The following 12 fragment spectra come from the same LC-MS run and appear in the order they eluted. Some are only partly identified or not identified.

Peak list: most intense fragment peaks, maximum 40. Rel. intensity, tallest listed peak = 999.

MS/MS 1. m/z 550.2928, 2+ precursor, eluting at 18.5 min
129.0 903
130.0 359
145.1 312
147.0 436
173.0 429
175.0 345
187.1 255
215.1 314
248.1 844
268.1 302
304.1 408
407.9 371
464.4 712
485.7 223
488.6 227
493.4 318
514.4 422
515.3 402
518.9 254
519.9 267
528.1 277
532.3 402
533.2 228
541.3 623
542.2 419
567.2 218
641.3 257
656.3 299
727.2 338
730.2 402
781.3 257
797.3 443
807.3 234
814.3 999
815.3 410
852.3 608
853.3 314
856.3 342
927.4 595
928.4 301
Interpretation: ATLSAHVD[Carbamidomethyl]TK, probability 0.40 / ATLSAH[Carbamidomethyl]VDTK, probability 0.35
The site of the modification is ambiguous.
Peak identities under the best match:
129.0 903 y1-H2O
130.0 359 unassigned
145.1 312 a2
147.0 436 y1
173.0 429 b2
175.0 345 unassigned
187.1 255 unassigned
215.1 314 unassigned
248.1 844 y2
268.1 302 b3-H2O
304.1 408 unassigned
407.9 371 unassigned
464.4 712 y8²⁺
485.7 223 unassigned
488.6 227 unassigned
493.4 318 unassigned
514.4 422 unassigned
515.3 402 unassigned
518.9 254 unassigned
519.9 267 unassigned
528.1 277 unassigned
532.3 402 unassigned
533.2 228 unassigned
541.3 623 parent-H2O²⁺
542.2 419 unassigned
567.2 218 unassigned
641.3 257 unassigned
656.3 299 y5
727.2 338 y6
730.2 402 unassigned
781.3 257 unassigned
797.3 443 unassigned
807.3 234 unassigned
814.3 999 y7
815.3 410 y7 isotope
852.3 608 b8
853.3 314 b8 isotope
856.3 342 unassigned
927.4 595 y8
928.4 301 y8 isotope

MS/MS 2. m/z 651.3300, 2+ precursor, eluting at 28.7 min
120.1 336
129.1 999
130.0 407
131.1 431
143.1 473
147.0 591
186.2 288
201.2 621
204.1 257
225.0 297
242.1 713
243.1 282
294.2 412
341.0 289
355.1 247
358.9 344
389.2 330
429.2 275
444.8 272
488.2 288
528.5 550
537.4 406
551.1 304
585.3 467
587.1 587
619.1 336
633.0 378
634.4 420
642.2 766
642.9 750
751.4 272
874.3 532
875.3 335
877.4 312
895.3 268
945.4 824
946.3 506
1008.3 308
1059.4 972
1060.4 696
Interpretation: EVQGHE[Carbamidomethyl]SALFK, probability 0.70
Peak identities:
120.1 336 imm F
129.1 999 y1-H2O
130.0 407 unassigned
131.1 431 unassigned
143.1 473 unassigned
147.0 591 y1
186.2 288 unassigned
201.2 621 a2
204.1 257 unassigned
225.0 297 unassigned
242.1 713 unassigned
243.1 282 unassigned
294.2 412 y2
341.0 289 unassigned
355.1 247 unassigned
358.9 344 unassigned
389.2 330 y3-H2O
429.2 275 unassigned
444.8 272 y7²⁺
488.2 288 unassigned
528.5 550 unassigned
537.4 406 y9²⁺
551.1 304 b5
585.3 467 unassigned
587.1 587 y10²⁺
619.1 336 unassigned
633.0 378 unassigned
634.4 420 unassigned
642.2 766 parent-H2O²⁺
642.9 750 unassigned
751.4 272 y6
874.3 532 unassigned
875.3 335 unassigned
877.4 312 unassigned
895.3 268 b8
945.4 824 y8
946.3 506 y8 isotope
1008.3 308 b9
1059.4 972 unassigned
1060.4 696 unassigned

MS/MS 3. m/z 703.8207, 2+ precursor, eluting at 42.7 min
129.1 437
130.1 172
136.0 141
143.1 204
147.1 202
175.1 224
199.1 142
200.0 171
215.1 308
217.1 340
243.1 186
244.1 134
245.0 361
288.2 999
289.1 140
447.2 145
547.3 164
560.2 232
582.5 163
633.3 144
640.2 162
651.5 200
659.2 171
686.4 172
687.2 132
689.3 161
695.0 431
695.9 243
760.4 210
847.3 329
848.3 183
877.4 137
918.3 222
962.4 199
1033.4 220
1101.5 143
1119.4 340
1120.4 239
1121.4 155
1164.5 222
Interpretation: DEEDASAELSNVK, probability 0.99
Bond coverage: 8 of 12
Specificity: one end was not made by the enzyme
Residues whose order the peaks leave open: D1-E2, E8-L9, S10-V12
Peak identities:
129.1 437 y1-H2O
130.1 172 unassigned
136.0 141 unassigned
143.1 204 unassigned
147.1 202 y1
175.1 224 unassigned
199.1 142 unassigned
200.0 171 unassigned
215.1 308 unassigned
217.1 340 a2
243.1 186 unassigned
244.1 134 unassigned
245.0 361 b2
288.2 999 unassigned
289.1 140 unassigned
447.2 145 y4
547.3 164 unassigned
560.2 232 b5 or y5
582.5 163 unassigned
633.3 144 unassigned
640.2 162 unassigned
651.5 200 unassigned
659.2 171 unassigned
686.4 172 unassigned
687.2 132 unassigned
689.3 161 y6
695.0 431 parent-H2O²⁺
695.9 243 unassigned
760.4 210 y7
847.3 329 y8
848.3 183 y8 isotope
877.4 137 unassigned
918.3 222 y9
962.4 199 unassigned
1033.4 220 y10
1101.5 143 unassigned
1119.4 340 unassigned
1120.4 239 unassigned
1121.4 155 unassigned
1164.5 222 unassigned

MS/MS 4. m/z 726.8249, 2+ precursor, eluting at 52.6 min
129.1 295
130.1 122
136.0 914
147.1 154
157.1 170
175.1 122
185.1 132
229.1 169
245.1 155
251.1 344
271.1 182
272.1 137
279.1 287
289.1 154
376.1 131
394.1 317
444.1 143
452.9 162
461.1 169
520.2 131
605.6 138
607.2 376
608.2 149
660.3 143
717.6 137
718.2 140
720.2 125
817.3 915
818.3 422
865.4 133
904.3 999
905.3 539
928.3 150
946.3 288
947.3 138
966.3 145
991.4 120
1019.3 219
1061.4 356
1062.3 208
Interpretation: VGNYDPFTDD[Carbamidomethyl]PR, probability 0.65 / VGNYDPFTD[Carbamidomethyl]DPR, probability 0.05
The site of the modification is ambiguous.
Peak identities under the best match:
129.1 295 a2
130.1 122 unassigned
136.0 914 imm Y
147.1 154 unassigned
157.1 170 b2
175.1 122 y1
185.1 132 unassigned
229.1 169 unassigned
245.1 155 unassigned
251.1 344 unassigned
271.1 182 b3
272.1 137 unassigned
279.1 287 unassigned
289.1 154 unassigned
376.1 131 unassigned
394.1 317 unassigned
444.1 143 y3
452.9 162 y7²⁺
461.1 169 unassigned
520.2 131 unassigned
605.6 138 unassigned
607.2 376 unassigned
608.2 149 unassigned
660.3 143 y5
717.6 137 parent-H2O²⁺
718.2 140 unassigned
720.2 125 unassigned
817.3 915 unassigned
818.3 422 unassigned
865.4 133 unassigned
904.3 999 y7
905.3 539 y7 isotope
928.3 150 unassigned
946.3 288 unassigned
947.3 138 unassigned
966.3 145 unassigned
991.4 120 b9-H2O
1019.3 219 y8
1061.4 356 unassigned
1062.3 208 unassigned

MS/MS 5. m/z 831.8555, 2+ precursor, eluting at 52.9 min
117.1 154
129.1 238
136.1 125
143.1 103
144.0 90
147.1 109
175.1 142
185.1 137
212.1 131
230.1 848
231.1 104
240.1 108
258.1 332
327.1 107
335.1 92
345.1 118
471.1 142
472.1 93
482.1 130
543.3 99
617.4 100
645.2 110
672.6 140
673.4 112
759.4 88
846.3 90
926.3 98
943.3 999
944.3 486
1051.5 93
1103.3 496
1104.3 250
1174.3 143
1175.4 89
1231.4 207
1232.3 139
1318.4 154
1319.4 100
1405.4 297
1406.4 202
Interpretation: [Carbamidomethyl]-SLSSGAC[Carbamidomethyl]PSNYFC[Carbamidomethyl]R, probability 0.65
Peak identities:
117.1 154 a1
129.1 238 unassigned
136.1 125 imm Y
143.1 103 unassigned
144.0 90 unassigned
147.1 109 unassigned
175.1 142 y1
185.1 137 unassigned
212.1 131 unassigned
230.1 848 a2
231.1 104 unassigned
240.1 108 b2-H2O
258.1 332 b2
327.1 107 b3-H2O
335.1 92 y2
345.1 118 b3
471.1 142 b5-H2O
472.1 93 unassigned
482.1 130 y3
543.3 99 y8-H2O²⁺ or b6-NH3
617.4 100 unassigned
645.2 110 y4
672.6 140 unassigned
673.4 112 unassigned
759.4 88 y5
846.3 90 y6
926.3 98 y7-NH3
943.3 999 y7
944.3 486 y7 isotope
1051.5 93 unassigned
1103.3 496 y8
1104.3 250 y8 isotope
1174.3 143 y9
1175.4 89 y9 isotope
1231.4 207 y10
1232.3 139 y10 isotope
1318.4 154 y11
1319.4 100 y11 isotope
1405.4 297 y12
1406.4 202 y12 isotope

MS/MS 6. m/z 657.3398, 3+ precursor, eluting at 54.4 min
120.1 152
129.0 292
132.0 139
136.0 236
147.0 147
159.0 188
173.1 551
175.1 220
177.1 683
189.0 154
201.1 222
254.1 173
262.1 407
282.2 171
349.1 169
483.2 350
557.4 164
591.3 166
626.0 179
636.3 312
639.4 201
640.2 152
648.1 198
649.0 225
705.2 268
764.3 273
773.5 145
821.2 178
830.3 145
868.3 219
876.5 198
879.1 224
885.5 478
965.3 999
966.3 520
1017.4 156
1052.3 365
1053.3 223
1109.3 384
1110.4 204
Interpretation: TVELDTFLD[Carbamidomethyl]DKPVQHR, probability 0.15 / TVELD[Carbamidomethyl]TFLDDKPVQHR, probability 0.10 / TVE[Carbamidomethyl]LDTFLDDKPVQHR, probability 0.05
The site of the modification is ambiguous.
Peak identities under the best match:
120.1 152 imm F
129.0 292 unassigned
132.0 139 unassigned
136.0 236 unassigned
147.0 147 unassigned
159.0 188 unassigned
173.1 551 a2
175.1 220 y1
177.1 683 unassigned
189.0 154 unassigned
201.1 222 b2
254.1 173 unassigned
262.1 407 unassigned
282.2 171 unassigned
349.1 169 unassigned
483.2 350 unassigned
557.4 164 unassigned
591.3 166 unassigned
626.0 179 unassigned
636.3 312 y5
639.4 201 unassigned
640.2 152 unassigned
648.1 198 unassigned
649.0 225 unassigned
705.2 268 unassigned
764.3 273 y6
773.5 145 unassigned
821.2 178 unassigned
830.3 145 b14²⁺
868.3 219 unassigned
876.5 198 y14-H2O²⁺
879.1 224 unassigned
885.5 478 y14²⁺
965.3 999 unassigned
966.3 520 unassigned
1017.4 156 unassigned
1052.3 365 unassigned
1053.3 223 unassigned
1109.3 384 unassigned
1110.4 204 unassigned

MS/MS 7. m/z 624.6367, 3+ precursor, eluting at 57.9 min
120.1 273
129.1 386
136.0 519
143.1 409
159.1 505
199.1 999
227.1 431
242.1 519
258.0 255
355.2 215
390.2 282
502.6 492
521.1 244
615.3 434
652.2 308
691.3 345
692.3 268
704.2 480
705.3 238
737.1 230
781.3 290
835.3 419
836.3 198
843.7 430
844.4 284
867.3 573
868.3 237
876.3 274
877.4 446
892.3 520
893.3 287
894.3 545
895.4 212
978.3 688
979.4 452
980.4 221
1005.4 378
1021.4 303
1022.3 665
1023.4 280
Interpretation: [Carbamidomethyl]-RVDFEYIEQNPYNK, probability 0.35
Peak identities:
120.1 273 imm F
129.1 386 y1-H2O
136.0 519 imm Y
143.1 409 unassigned
159.1 505 unassigned
199.1 999 unassigned
227.1 431 unassigned
242.1 519 unassigned
258.0 255 unassigned
355.2 215 unassigned
390.2 282 unassigned
502.6 492 unassigned
521.1 244 y4
615.3 434 unassigned
652.2 308 unassigned
691.3 345 unassigned
692.3 268 unassigned
704.2 480 b5
705.3 238 b5 isotope
737.1 230 unassigned
781.3 290 unassigned
835.3 419 unassigned
836.3 198 unassigned
843.7 430 unassigned
844.4 284 unassigned
867.3 573 b6
868.3 237 b6 isotope
876.3 274 unassigned
877.4 446 unassigned
892.3 520 y7
893.3 287 y7 isotope
894.3 545 unassigned
895.4 212 unassigned
978.3 688 unassigned
979.4 452 unassigned
980.4 221 unassigned
1005.4 378 y8
1021.4 303 unassigned
1022.3 665 unassigned
1023.4 280 unassigned

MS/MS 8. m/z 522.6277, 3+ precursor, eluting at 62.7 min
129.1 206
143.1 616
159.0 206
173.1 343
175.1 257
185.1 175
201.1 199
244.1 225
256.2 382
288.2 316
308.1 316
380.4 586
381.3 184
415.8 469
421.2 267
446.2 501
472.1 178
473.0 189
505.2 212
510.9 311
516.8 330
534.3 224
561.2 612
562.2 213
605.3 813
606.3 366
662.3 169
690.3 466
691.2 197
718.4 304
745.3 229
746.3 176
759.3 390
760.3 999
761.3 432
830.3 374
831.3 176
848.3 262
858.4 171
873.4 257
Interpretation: LH[Carbamidomethyl]LLAIGTEDGTLR, probability 0.55 / [Carbamidomethyl]-LHLLAIGTEDGTLR, probability 0.20
The site of the modification is ambiguous.
Peak identities under the best match:
129.1 206 unassigned
143.1 616 unassigned
159.0 206 unassigned
173.1 343 unassigned
175.1 257 y1
185.1 175 unassigned
201.1 199 unassigned
244.1 225 unassigned
256.2 382 unassigned
288.2 316 y2
308.1 316 b2
380.4 586 unassigned
381.3 184 unassigned
415.8 469 unassigned
421.2 267 b3
446.2 501 y4
472.1 178 unassigned
473.0 189 unassigned
505.2 212 unassigned
510.9 311 unassigned
516.8 330 unassigned
534.3 224 b4
561.2 612 y5
562.2 213 y5 isotope
605.3 813 b5
606.3 366 b5 isotope
662.3 169 unassigned
690.3 466 y6
691.2 197 y6 isotope
718.4 304 b6
745.3 229 unassigned
746.3 176 unassigned
759.3 390 unassigned
760.3 999 unassigned
761.3 432 unassigned
830.3 374 unassigned
831.3 176 unassigned
848.3 262 y8
858.4 171 unassigned
873.4 257 unassigned

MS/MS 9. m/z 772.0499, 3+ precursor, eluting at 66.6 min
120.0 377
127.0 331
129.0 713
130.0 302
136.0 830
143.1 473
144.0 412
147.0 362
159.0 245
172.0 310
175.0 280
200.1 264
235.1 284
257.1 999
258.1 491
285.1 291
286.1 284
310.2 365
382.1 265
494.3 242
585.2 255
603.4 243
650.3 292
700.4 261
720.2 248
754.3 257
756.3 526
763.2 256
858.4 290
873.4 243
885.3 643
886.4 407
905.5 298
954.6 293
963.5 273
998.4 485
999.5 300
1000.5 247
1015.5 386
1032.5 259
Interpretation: [Carbamidomethyl]-NLNAKPTDEEM[Oxidation]LEVYALYK, probability 0.85
Bond coverage: 10 of 18
Residues whose order the peaks leave open: A4-E10, V14-Y15, A16-L17
Peak identities:
120.0 377 unassigned
127.0 331 unassigned
129.0 713 y1-H2O
130.0 302 unassigned
136.0 830 imm Y
143.1 473 unassigned
144.0 412 unassigned
147.0 362 y1
159.0 245 unassigned
172.0 310 b1
175.0 280 unassigned
200.1 264 b3²⁺
235.1 284 unassigned
257.1 999 a2
258.1 491 unassigned
285.1 291 b2
286.1 284 unassigned
310.2 365 y2
382.1 265 b3-NH3
494.3 242 y4
585.2 255 b10²⁺
603.4 243 unassigned
650.3 292 unassigned
700.4 261 unassigned
720.2 248 unassigned
754.3 257 unassigned
756.3 526 y6
763.2 256 unassigned
858.4 290 unassigned
873.4 243 unassigned
885.3 643 y7
886.4 407 y7 isotope
905.5 298 unassigned
954.6 293 unassigned
963.5 273 unassigned
998.4 485 y8
999.5 300 y8 isotope
1000.5 247 unassigned
1015.5 386 y17²⁺
1032.5 259 unassigned

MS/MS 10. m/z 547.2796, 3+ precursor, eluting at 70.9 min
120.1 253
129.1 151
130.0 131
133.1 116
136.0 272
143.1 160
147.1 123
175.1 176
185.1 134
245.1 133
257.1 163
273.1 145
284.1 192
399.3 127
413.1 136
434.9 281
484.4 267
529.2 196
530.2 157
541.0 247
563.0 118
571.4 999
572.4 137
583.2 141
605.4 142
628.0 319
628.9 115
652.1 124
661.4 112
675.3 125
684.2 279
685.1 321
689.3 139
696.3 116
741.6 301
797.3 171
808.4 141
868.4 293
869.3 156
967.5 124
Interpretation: EGDEELVATLLE[Carbamidomethyl]HK, probability 0.45 / EGDEELVATLLEH[Carbamidomethyl]K, probability 0.25
The site of the modification is ambiguous.
Peak identities under the best match:
120.1 253 unassigned
129.1 151 y1-H2O
130.0 131 unassigned
133.1 116 unassigned
136.0 272 unassigned
143.1 160 unassigned
147.1 123 y1
175.1 176 unassigned
185.1 134 unassigned
245.1 133 unassigned
257.1 163 unassigned
273.1 145 unassigned
284.1 192 y2
399.3 127 y6²⁺
413.1 136 b4-H2O or b8-H2O²⁺
434.9 281 y7²⁺
484.4 267 y8²⁺
529.2 196 b10²⁺
530.2 157 unassigned
541.0 247 y9²⁺
563.0 118 unassigned
571.4 999 unassigned
572.4 137 unassigned
583.2 141 y4
605.4 142 y10²⁺
628.0 319 unassigned
628.9 115 unassigned
652.1 124 unassigned
661.4 112 unassigned
675.3 125 unassigned
684.2 279 unassigned
685.1 321 unassigned
689.3 139 unassigned
696.3 116 y5
741.6 301 unassigned
797.3 171 y6
808.4 141 unassigned
868.4 293 y7
869.3 156 y7 isotope
967.5 124 y8

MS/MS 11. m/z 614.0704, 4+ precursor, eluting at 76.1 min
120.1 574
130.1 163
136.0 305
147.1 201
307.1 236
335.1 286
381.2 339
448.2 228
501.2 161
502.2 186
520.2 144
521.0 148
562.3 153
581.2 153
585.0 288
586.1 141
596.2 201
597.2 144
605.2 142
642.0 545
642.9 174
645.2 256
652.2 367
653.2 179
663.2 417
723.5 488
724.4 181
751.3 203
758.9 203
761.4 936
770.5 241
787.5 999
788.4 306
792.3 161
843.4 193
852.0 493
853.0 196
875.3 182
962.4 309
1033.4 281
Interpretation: EH[Carbamidomethyl]QAEVEGAYNELLQLAAVRR, probability 0.15 / EHQAE[Carbamidomethyl]VEGAYNELLQLAAVRR, probability 0.15 / E[Carbamidomethyl]HQAEVEGAYNELLQLAAVRR, probability 0.05
The site of the modification is ambiguous.
Peak identities under the best match:
120.1 574 unassigned
130.1 163 unassigned
136.0 305 imm Y
147.1 201 unassigned
307.1 236 unassigned
335.1 286 unassigned
381.2 339 unassigned
448.2 228 unassigned
501.2 161 y4
502.2 186 unassigned
520.2 144 y9²⁺
521.0 148 unassigned
562.3 153 unassigned
581.2 153 unassigned
585.0 288 y10²⁺
586.1 141 unassigned
596.2 201 unassigned
597.2 144 unassigned
605.2 142 unassigned
642.0 545 y11²⁺
642.9 174 unassigned
645.2 256 unassigned
652.2 367 b5
653.2 179 b5 isotope
663.2 417 unassigned
723.5 488 y12²⁺
724.4 181 unassigned
751.3 203 b6
758.9 203 y13²⁺
761.4 936 unassigned
770.5 241 unassigned
787.5 999 y14²⁺
788.4 306 unassigned
792.3 161 unassigned
843.4 193 unassigned
852.0 493 y15²⁺
853.0 196 unassigned
875.3 182 unassigned
962.4 309 unassigned
1033.4 281 unassigned

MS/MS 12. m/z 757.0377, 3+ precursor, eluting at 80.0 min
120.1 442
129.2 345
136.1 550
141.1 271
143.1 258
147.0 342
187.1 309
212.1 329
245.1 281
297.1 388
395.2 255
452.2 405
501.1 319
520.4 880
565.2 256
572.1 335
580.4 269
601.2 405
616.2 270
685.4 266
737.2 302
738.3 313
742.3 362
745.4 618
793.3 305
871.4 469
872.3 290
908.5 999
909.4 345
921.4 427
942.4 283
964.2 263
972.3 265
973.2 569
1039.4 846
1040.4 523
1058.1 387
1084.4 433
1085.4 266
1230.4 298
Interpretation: GPGLEPQGIC[Carbamidomethyl]AGAPAEFTVFTK with a sodium ion in place of a proton (+21.982 Da) (unlocalised), probability 0.40
Peak identities:
120.1 442 imm F
129.2 345 unassigned
136.1 550 unassigned
141.1 271 unassigned
143.1 258 unassigned
147.0 342 y1
187.1 309 unassigned
212.1 329 b3
245.1 281 unassigned
297.1 388 unassigned
395.2 255 y3
452.2 405 unassigned
501.1 319 unassigned
520.4 880 y9²⁺
565.2 256 unassigned
572.1 335 unassigned
580.4 269 b12²⁺
601.2 405 unassigned
616.2 270 b13²⁺
685.4 266 unassigned
737.2 302 unassigned
738.3 313 unassigned
742.3 362 y6
745.4 618 unassigned
793.3 305 unassigned
871.4 469 y7 or b9
872.3 290 unassigned
908.5 999 unassigned
909.4 345 unassigned
921.4 427 unassigned
942.4 283 y8
964.2 263 y18-H2O²⁺
972.3 265 unassigned
973.2 569 y18²⁺
1039.4 846 y9
1040.4 523 y9 isotope
1058.1 387 y20²⁺
1084.4 433 unassigned
1085.4 266 unassigned
1230.4 298 b13

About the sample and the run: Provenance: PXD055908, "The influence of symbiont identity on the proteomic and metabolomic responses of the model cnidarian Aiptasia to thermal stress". Species of origin: Exaiptasia diaphana. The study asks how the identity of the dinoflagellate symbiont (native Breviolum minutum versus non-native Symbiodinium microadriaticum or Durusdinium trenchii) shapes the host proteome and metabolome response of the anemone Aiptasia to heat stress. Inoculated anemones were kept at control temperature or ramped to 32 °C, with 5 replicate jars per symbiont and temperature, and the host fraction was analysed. Experimental condition: material: host tissue fraction (symbionts removed). Cleavage enzyme: trypsin. The instrument was Orbitrap Fusion Lumos, and the fragmentation method was HCD. Expect fragment mass errors of up to 0.5 m/z.